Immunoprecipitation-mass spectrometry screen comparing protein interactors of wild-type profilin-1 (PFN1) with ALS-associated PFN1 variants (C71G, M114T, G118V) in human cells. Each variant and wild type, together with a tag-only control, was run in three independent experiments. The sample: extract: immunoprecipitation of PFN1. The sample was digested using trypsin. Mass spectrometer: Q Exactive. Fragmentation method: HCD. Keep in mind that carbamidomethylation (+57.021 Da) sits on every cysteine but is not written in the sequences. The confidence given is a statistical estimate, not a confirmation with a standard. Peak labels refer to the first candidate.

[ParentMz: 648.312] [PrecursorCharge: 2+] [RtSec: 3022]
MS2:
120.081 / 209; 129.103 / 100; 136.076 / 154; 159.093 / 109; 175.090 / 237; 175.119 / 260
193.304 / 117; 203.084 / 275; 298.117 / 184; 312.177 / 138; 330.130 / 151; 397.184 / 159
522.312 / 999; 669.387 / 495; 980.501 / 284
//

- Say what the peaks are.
  175.119: y1 +R, 312.177: y2 +H, 522.312: y4 +PL, 669.387: y5 +F, 298.117: b2 +[-17.0265]-QW, 397.184: b3 +V, 980.501: y8-18, 330.130: int(VDD), 120.081: imm F, 159.093: imm W

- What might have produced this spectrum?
  [-17.0265]-QWVDDFPLHR (99%)